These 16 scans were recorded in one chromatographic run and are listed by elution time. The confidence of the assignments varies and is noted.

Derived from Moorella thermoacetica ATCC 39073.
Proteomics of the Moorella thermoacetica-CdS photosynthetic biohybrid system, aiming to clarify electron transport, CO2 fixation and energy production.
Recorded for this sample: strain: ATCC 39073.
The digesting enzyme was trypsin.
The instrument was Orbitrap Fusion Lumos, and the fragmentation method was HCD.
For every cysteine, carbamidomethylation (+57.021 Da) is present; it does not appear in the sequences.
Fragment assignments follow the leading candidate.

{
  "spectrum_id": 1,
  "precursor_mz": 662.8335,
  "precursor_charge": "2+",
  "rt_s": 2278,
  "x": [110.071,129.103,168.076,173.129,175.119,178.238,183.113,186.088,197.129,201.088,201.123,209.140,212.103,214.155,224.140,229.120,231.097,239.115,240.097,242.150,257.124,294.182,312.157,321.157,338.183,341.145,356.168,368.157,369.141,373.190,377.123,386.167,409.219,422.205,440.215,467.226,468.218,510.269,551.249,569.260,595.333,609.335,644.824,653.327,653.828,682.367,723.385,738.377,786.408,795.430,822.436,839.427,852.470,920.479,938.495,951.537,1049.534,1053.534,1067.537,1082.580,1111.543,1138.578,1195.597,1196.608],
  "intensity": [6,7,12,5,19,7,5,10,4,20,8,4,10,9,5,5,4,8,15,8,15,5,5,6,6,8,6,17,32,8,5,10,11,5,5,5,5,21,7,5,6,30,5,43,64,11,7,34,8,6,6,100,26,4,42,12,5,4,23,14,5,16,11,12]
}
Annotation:
175.119: y1 +R
338.183: y2 +Y
409.219: y3 +A
510.269: y4 +T
609.335: y5 +V
738.377: y6 +E
839.427: y7 +T
938.495: y8 +V
1067.537: y9 +E
1138.578: y10 +A
1195.597: y11 +G
186.088: b2 +QG
257.124: b3 +A
386.167: b4 +E
321.157: y2-NH3
920.479: y8-H2O
1049.534: y9-H2O
168.076: b2-H2O
239.115: b3-H2O
240.097: b3-NH3
368.157: b4-H2O
369.141: b4-NH3
467.226: b5-H2O
569.260: b6-NH3
653.327: prec-H2O++
173.129: internal VT-CO
183.113: internal VT-H2O
201.088: internal AE
201.123: internal VT
229.120: internal EV
231.097: internal TE
653.828: prec-H2O++ M+1
1196.608: y11 M+1
What it could be: {"QGAEVTEVTAYR at M+1": "99%"}
Theoretical neutral mass: 1322.6466 Da
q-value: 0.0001
Measured neutral mass: 1323.652 Da (M+1 peak)
Order not fixed by the main ion series: none

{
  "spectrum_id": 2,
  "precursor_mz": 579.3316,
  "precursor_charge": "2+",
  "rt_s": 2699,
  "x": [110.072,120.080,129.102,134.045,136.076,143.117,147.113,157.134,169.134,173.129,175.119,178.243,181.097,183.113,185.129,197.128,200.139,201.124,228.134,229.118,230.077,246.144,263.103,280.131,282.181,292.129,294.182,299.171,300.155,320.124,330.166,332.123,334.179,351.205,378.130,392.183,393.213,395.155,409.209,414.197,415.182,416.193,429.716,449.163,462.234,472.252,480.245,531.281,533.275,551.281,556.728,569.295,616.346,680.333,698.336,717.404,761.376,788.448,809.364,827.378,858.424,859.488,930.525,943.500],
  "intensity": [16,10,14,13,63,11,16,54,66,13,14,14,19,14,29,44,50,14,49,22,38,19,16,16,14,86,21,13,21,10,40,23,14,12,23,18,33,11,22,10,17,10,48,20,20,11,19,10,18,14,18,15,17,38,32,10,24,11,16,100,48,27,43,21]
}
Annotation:
147.113: y1 +K
788.448: y7
859.488: y8 +A
930.525: y9 +A
228.134: b2 +NL
299.171: b3 +A
129.102: y1-H2O
201.124: y2-NH3
200.139: a2
What it could be: {"NLAATNELLAK": "70%"}
Measured neutral mass: 1156.649 Da

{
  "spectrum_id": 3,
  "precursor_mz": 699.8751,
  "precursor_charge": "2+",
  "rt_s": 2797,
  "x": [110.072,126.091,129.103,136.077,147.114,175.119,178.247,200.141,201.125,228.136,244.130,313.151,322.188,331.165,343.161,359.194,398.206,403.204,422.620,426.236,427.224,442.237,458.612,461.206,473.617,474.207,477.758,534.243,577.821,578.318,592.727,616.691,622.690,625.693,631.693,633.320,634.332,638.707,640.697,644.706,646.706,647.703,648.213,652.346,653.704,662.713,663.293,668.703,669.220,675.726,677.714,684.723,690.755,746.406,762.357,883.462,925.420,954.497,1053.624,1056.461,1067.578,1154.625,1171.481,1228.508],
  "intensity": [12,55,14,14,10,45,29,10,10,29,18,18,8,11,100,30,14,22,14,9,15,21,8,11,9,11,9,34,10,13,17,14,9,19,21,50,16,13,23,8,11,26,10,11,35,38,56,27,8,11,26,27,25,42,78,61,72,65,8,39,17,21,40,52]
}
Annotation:
175.119: y1 +R
633.320: y5
746.406: y6 +I
883.462: y7 +H
442.237: y7++
954.497: y8 +A
477.758: y8++
1067.578: y9 +L
1154.625: y10 +S
577.821: y10++
244.130: b3 +SGV
331.165: b4 +S
652.346: b7 +LAH
313.151: b4-H2O
426.236: b5-H2O
634.332: b7-H2O
322.188: internal LAH
110.072: H immonium
578.318: y10++ M+1
What it could be: {"SGVSLAHISEIER at M+1": "99%"}
Theoretical neutral mass: 1396.7310 Da
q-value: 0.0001
Measured neutral mass: 1397.736 Da (M+1 peak)
Order not fixed by the main ion series: S1-V3, S9-E12

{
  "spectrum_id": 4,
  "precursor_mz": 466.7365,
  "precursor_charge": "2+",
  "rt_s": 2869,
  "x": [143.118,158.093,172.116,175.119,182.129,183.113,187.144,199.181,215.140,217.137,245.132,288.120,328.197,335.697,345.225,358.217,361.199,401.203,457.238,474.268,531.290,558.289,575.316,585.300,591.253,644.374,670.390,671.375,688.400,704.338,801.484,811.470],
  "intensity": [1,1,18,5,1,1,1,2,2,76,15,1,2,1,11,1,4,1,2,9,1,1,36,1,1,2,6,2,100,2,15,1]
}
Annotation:
175.119: y1 +R
361.199: y2 +W
591.253: y4 +DD
704.338: y5 +L
158.093: y1-NH3
457.238: prec-H2O++
What it could be: {"QVLDDWR at M+1": "75%"}
Measured neutral mass: 931.458 Da (M+1 peak)

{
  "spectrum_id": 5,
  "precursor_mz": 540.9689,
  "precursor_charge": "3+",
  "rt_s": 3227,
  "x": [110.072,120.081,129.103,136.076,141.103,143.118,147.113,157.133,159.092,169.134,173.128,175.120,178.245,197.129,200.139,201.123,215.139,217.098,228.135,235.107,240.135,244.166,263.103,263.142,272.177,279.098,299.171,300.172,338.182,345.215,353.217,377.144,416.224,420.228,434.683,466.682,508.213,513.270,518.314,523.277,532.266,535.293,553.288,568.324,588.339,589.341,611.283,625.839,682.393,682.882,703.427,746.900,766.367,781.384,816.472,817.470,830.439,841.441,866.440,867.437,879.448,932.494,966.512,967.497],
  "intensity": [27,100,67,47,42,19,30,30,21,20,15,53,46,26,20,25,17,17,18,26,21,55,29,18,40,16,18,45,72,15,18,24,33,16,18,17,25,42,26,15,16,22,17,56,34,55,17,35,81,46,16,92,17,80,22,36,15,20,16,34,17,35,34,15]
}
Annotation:
175.120: y1 +R
568.324: y9++
625.839: y10++ +D
746.900: y12++ +EL
300.172: b5++
240.135: b2-H2O
353.217: b3-H2O
535.293: prec-NH3+++
120.081: F immonium
136.076: Y immonium
What it could be: {"KELDLYANVRPFR": "75%"}
Measured neutral mass: 1619.885 Da

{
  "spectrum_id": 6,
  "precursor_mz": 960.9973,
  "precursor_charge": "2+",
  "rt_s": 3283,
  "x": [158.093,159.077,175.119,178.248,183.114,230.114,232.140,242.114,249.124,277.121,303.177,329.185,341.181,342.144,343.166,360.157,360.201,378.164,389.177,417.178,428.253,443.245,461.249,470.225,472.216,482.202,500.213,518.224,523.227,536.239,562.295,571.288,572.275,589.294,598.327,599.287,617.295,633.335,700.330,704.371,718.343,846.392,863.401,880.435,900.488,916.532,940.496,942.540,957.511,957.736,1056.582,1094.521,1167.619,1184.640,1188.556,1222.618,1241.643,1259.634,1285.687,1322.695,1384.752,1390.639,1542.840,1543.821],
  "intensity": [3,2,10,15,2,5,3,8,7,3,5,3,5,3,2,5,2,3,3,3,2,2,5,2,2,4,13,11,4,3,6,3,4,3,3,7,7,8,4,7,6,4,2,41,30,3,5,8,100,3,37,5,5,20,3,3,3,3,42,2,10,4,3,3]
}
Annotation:
175.119: y1 +R
303.177: y2 +Q
360.201: y3 +G
461.249: y4 +T
562.295: y5 +T
633.335: y6 +A
704.371: y7 +A
900.488: y9 +PV
957.511: y10 +G
1056.582: y11 +V
1184.640: y12 +Q
1285.687: y13 +T
1384.752: y14 +V
1542.840: y16 +GT
277.121: b2 +EF
378.164: b3 +T
536.239: b5 +GT
158.093: y1-NH3
343.166: y3-NH3
443.245: y4-H2O
940.496: y10-NH3
1167.619: y12-NH3
360.157: b3-H2O
417.178: b4-H2O
518.224: b5-H2O
617.295: b6-H2O
718.343: b7-H2O
846.392: b8-H2O
249.124: a2
159.077: internal TG
230.114: internal TQ
329.185: internal VTQ
428.253: internal VTQV
What it could be: {"EFTGTVTQVGPVAATTGQR at M+1": "99%"}
Theoretical neutral mass: 1918.9749 Da
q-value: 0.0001
Measured neutral mass: 1919.980 Da (M+1 peak)
Order not fixed by the main ion series: E1-F2, G4-T5, P11-V12

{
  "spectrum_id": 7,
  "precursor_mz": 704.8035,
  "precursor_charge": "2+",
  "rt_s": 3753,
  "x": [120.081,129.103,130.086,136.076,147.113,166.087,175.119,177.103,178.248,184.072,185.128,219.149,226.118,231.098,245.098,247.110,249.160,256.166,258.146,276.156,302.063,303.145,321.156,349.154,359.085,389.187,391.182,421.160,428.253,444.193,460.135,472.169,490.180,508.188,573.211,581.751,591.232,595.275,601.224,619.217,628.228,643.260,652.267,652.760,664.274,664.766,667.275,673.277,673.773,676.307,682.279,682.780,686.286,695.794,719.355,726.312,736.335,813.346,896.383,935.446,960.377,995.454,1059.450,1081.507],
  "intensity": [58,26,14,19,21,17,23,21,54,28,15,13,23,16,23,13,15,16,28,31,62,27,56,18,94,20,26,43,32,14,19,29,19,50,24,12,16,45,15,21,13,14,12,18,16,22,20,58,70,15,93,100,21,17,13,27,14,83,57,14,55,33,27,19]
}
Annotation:
147.113: y1 +K
276.156: y2 +E
391.182: y3 +D
595.275: y5 +GF
726.312: y6 +M
813.346: y7 +S
960.377: y8 +M[Oxidation]
1059.450: y9 +V
349.154: b4
682.279: b7 +VM[Oxidation]S
129.103: y1-H2O
130.086: y1-NH3
258.146: y2-H2O
896.383: y8-CH4SO
995.454: y9-CH4SO
667.275: y12-NH3++
184.072: b3-H2O
664.274: b7-H2O
321.156: a4
695.794: prec-NH3++
120.081: F immonium
What it could be: {"GSGFVM[Oxidation]SMGFDEK at M+1": "99%"}
Theoretical neutral mass: 1406.5846 Da
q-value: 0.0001
Measured neutral mass: 1407.592 Da (M+1 peak)
Order not fixed by the main ion series: G1-F4, G9-F10

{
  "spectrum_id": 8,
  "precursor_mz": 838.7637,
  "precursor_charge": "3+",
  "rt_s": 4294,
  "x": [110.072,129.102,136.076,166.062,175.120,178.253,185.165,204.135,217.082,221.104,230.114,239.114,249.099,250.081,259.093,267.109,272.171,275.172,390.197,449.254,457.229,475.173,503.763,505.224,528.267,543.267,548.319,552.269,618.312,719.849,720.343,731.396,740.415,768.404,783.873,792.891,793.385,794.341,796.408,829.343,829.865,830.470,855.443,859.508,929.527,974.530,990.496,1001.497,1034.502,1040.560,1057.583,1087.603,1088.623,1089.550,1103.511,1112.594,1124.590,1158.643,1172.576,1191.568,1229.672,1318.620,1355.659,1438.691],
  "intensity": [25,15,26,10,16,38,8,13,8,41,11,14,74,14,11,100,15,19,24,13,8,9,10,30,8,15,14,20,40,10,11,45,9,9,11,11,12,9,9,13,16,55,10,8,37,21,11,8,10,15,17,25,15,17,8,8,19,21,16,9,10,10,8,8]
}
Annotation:
204.135: y2 +GK
275.172: y3 +A
390.197: y4 +D
505.224: y5 +D
618.312: y6 +L
731.396: y7 +L
830.470: y8 +V
929.527: y9 +V
1057.583: y10 +Q
1158.643: y11 +T
1229.672: y12 +A
267.109: b2 +EH
1034.502: b9
1355.659: b12 +SYA
792.891: b14++ +TQ
129.102: y1-H2O
1040.560: y10-NH3
249.099: b2-H2O
796.408: b7-H2O
1103.511: b10-H2O
552.269: b10-H2O++
1438.691: b13-H2O
719.849: b13-H2O++
783.873: b14-H2O++
239.114: a2
230.114: internal TQ
449.254: internal HPLT
457.229: internal LLDD
548.319: internal PLTHV
110.072: H immonium
136.076: Y immonium
What it could be: {"EHPLTHVGYSYATQVVLLDDAGK at M+1": "99%"}
Theoretical neutral mass: 2512.2598 Da
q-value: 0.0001
Measured neutral mass: 2513.269 Da (M+1 peak)
Order not fixed by the main ion series: E1-H2, P3-Y9, S10-Y11, G22-K23

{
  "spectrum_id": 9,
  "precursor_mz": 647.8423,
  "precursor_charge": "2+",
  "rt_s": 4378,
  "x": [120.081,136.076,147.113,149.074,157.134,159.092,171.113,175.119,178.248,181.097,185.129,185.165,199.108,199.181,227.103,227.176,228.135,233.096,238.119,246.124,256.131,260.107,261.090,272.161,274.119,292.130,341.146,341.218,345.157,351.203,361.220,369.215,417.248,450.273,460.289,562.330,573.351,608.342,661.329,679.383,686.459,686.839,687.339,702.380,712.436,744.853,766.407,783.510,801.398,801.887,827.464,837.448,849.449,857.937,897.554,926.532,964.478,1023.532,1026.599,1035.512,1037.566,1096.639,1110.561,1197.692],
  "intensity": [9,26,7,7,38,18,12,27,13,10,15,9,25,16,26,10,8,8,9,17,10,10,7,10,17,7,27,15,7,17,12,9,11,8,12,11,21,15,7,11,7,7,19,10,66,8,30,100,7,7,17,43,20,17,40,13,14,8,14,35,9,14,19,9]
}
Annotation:
147.113: y1 +K
351.203: y3 +GF
450.273: y4 +V
608.342: y6 +GT
679.383: y7 +A
766.407: y8 +S
837.448: y9 +A
1023.532: y10 +W
1110.561: y11 +S
185.129: b2 +AI
272.161: b3 +S
157.134: a2
345.157: internal SWA
120.081: F immonium
159.092: W immonium
What it could be: {"AISWASAGTVGFK": "99%"}
Theoretical neutral mass: 1293.6717 Da
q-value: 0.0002
Organism: Moorella thermoacetica
Measured neutral mass: 1293.670 Da
Order not fixed by the main ion series: A1-I2, G8-T9, G11-F12

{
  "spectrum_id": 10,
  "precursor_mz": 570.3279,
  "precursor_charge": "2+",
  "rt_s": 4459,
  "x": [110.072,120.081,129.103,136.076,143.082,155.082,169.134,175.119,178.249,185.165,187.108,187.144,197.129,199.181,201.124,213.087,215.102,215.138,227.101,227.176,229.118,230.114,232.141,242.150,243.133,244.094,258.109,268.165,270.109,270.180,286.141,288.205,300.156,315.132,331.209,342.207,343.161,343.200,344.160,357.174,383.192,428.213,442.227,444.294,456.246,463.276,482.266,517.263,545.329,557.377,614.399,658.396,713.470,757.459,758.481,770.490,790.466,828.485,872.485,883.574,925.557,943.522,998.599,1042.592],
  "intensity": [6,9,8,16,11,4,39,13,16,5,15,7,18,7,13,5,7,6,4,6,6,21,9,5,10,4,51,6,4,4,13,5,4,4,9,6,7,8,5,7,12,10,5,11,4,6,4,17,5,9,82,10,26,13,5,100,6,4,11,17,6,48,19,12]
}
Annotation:
175.119: y1 +R
288.205: y2 +L
658.396: y5 +LQE
757.459: y6 +V
872.485: y7 +D
943.522: y8 +A
1042.592: y9 +V
197.129: b2 +PV
268.165: b3 +A
383.192: b4 +D
482.266: b5 +V
169.134: a2
286.141: internal VAD
456.246: internal DVLQ
What it could be: {"PVADVLQELR": "99%"}
Theoretical neutral mass: 1138.6346 Da
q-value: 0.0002
Measured neutral mass: 1138.641 Da
Order not fixed by the main ion series: L6-E8

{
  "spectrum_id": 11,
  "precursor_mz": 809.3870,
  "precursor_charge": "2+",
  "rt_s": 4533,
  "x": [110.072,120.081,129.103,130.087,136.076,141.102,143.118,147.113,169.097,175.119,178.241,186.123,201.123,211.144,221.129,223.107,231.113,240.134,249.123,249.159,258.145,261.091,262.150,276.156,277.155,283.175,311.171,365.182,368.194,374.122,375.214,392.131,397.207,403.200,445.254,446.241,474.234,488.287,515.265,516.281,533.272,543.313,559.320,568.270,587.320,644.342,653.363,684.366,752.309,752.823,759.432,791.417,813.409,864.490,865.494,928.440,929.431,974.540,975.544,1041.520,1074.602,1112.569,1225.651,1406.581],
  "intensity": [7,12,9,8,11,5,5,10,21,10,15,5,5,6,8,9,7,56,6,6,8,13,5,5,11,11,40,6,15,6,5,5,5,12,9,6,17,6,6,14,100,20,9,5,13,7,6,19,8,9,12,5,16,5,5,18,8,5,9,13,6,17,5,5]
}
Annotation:
175.119: y1 +R
262.150: y2 +S
587.320: y5 +VPE
684.366: y6 +P
813.409: y7 +E
928.440: y8 +D
1041.520: y9 +I
1112.569: y10 +A
1225.651: y11 +L
261.091: b2 +EM
392.131: b3 +M
374.122: b3-H2O
What it could be: {"EMMLAIDEPVPESR at M+1": "99%"}
Theoretical neutral mass: 1615.7586 Da
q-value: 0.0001
Measured neutral mass: 1616.759 Da (M+1 peak)
Order not fixed by the main ion series: E1-M2, V10-E12

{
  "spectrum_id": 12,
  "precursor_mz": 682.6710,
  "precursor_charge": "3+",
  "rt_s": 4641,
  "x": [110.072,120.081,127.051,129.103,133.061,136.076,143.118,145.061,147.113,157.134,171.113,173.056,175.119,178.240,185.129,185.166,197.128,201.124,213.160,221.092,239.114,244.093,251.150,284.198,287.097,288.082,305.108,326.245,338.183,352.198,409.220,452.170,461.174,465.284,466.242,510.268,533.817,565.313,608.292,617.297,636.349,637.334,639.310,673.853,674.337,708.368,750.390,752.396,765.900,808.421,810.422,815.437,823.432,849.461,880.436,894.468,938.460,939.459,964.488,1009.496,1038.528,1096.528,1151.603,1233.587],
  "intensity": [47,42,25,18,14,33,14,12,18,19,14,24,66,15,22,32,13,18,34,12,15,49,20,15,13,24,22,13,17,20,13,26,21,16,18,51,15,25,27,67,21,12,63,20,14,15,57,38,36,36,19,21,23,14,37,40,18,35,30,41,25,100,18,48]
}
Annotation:
175.119: y1 +R
409.220: y3 +FS
510.268: y4 +T
639.310: y5 +E
752.396: y6 +L
823.432: y7 +A
894.468: y8 +A
1009.496: y9 +D
1096.528: y10 +S
1233.587: y11 +H
617.297: y11++
765.900: y14++ +ALL
815.437: y15++ +V
173.056: b2 +GD
288.082: b3 +D
608.292: y11-H2O++
145.061: a2
143.118: internal VA-CO
157.134: internal AL-CO
171.113: internal VA
185.129: internal AL
244.093: internal DQ
251.150: internal LH
284.198: internal VAL
338.183: internal LHS
110.072: H immonium
120.081: F immonium
What it could be: {"GDDQVALLHSDAALETFSR at M+1": "99%"}
Theoretical neutral mass: 2043.9861 Da
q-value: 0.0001
Measured neutral mass: 2044.991 Da (M+1 peak)
Order not fixed by the main ion series: G1-D2, A6-L8, F17-S18

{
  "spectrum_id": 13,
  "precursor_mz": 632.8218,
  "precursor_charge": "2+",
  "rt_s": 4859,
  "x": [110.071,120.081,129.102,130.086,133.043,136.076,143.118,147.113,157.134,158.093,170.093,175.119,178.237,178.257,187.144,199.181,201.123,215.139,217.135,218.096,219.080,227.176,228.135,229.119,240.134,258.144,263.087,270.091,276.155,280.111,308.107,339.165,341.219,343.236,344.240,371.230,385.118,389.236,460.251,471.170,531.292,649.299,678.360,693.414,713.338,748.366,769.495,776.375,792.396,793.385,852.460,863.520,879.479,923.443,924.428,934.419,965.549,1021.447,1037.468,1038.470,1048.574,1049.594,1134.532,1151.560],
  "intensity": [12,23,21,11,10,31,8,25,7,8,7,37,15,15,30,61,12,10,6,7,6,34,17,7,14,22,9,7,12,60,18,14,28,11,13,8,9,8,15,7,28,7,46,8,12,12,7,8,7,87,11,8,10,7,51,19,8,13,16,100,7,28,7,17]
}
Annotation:
175.119: y1 +R
460.251: y4 +AVD
531.292: y5 +A
678.360: y6 +F
793.385: y7 +N[Deamidated]
924.428: y8 +M
1038.470: y9 +N
1151.560: y10 +L
227.176: b2 +IL
341.219: b3 +N
158.093: y1-NH3
1021.447: y9-NH3
1134.532: y10-NH3
199.181: a2
228.135: internal LN
120.081: F immonium
What it could be: {"ILNMN[Deamidated]FAAVDR": "99%"}
Theoretical neutral mass: 1263.6282 Da
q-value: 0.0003
Organism: Moorella thermoacetica
Measured neutral mass: 1263.629 Da
Order not fixed by the main ion series: A8-D10

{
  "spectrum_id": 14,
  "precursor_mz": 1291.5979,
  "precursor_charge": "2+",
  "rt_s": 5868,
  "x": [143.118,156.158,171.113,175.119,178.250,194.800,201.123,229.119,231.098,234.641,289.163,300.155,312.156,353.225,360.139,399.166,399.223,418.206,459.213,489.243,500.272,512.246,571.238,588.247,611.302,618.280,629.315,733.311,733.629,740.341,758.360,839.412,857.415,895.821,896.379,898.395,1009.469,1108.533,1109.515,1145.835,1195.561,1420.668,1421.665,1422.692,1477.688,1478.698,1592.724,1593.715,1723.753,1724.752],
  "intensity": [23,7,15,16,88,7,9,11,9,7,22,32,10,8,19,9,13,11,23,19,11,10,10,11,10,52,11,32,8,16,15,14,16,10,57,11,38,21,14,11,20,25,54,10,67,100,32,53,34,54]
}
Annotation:
175.119: y1 +R
289.163: y2 +N
418.206: y3 +E
489.243: y4 +A
618.280: y5 +E
733.311: y6 +D
896.379: y7 +Y
1009.469: y8 +I
1108.533: y9 +V
1195.561: y10 +S
1420.668: y12 +PQ
1477.688: y13 +G
1592.724: y14 +D
1723.753: y15 +M
171.113: b2 +GI
300.155: b3 +E
399.223: b4 +V
500.272: b5 +T
629.315: b6 +E
758.360: b7 +E
857.415: b8 +V
611.302: b6-H2O
740.341: b7-H2O
839.412: b8-H2O
143.118: a2
201.123: internal VT
229.119: internal EV
231.098: internal TE
360.139: internal TEE
1421.665: y12 M+1
1478.698: y13 M+1
1593.715: y14 M+1
1724.752: y15 M+1
What it could be: {"GIEVTEEVMDGPQSVIYDEAENR at M+2": "99%"}
Theoretical neutral mass: 2579.1697 Da
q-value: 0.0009
Measured neutral mass: 2581.181 Da (M+2 peak)
Order not fixed by the main ion series: G1-I2, P12-Q13

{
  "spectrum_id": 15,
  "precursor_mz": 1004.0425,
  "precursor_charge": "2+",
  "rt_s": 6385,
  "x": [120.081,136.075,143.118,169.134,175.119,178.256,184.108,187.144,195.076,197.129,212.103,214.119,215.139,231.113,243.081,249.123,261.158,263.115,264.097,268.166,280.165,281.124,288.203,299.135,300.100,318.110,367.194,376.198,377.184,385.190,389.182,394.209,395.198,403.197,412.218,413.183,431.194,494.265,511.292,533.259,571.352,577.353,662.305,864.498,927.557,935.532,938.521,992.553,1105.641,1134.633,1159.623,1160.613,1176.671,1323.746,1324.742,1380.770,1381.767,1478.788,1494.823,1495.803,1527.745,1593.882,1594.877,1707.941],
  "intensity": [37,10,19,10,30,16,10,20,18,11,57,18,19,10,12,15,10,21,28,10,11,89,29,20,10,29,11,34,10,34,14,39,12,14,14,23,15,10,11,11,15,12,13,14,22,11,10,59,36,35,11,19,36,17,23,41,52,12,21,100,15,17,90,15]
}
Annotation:
175.119: y1 +R
577.353: y5
864.498: y8 +SSI
935.532: y9 +A
992.553: y10 +G
1105.641: y11 +L
1176.671: y12 +A
1323.746: y13 +F
1380.770: y14 +G
1495.803: y15 +N[Deamidated]
1594.877: y16 +V
1707.941: y17 +I
212.103: b2 +NP
299.135: b3 +S
412.218: b4 +I
511.292: b5 +V
376.198: y3-NH3
1478.788: y15-NH3
195.076: b2-NH3
281.124: b3-H2O
394.209: b4-H2O
395.198: b4-NH3
494.265: b5-NH3
184.108: a2
261.158: internal LF
120.081: F immonium
1324.742: y13 M+1
1381.767: y14 M+1
What it could be: {"NPSIVN[Deamidated]GFALGASSIALFAR at M+1": "90%"}
Theoretical neutral mass: 2005.0633 Da
Organism: Moorella thermoacetica
Measured neutral mass: 2006.070 Da (M+1 peak)
Order not fixed by the main ion series: N1-P2, S13-I15, A16-A19

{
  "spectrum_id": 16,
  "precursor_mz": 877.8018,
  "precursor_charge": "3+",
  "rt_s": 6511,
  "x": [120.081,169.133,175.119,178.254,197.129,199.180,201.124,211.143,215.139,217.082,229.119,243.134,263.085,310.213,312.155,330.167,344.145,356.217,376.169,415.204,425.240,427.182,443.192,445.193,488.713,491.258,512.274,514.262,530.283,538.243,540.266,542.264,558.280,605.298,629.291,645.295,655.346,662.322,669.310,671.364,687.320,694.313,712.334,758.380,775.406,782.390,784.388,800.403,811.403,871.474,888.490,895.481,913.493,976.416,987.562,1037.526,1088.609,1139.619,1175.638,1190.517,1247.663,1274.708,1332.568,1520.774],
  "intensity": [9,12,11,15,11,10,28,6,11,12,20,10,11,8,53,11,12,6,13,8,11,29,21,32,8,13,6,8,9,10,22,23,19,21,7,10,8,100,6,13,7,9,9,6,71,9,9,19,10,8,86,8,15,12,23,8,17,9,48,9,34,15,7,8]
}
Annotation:
175.119: y1 +R
491.258: y4 +SQT
605.298: y5 +N
662.322: y6 +G
775.406: y7 +I
888.490: y8 +I
987.562: y9 +V
1088.609: y10 +T
1175.638: y11 +S
1274.708: y12 +V
1520.774: y14 +DM
229.119: b2 +DL
344.145: b3 +D
445.193: b4 +T
558.280: b5 +L
671.364: b6 +L
800.403: b7 +E
913.493: b8 +L
645.295: y6-NH3
758.380: y7-NH3
427.182: b4-H2O
540.266: b5-H2O
782.390: b7-H2O
895.481: b8-H2O
201.124: a2
530.283: a5
169.133: internal PV-CO
197.129: internal PV
211.143: internal LP
215.139: internal TL
217.082: internal DT
243.134: internal LE
310.213: internal LPV
312.155: internal PVD
330.167: internal LDT
356.217: internal LLE
425.240: internal LPVD
542.264: internal PVDMV
What it could be: {"DLDTLLELPVDMVSTVIIGNSQTR at M+2": "99%"}
Theoretical neutral mass: 2628.3680 Da
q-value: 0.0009
Measured neutral mass: 2630.384 Da (M+2 peak)
Order not fixed by the main ion series: D1-L2, P9-V10, D11-M12, S21-T23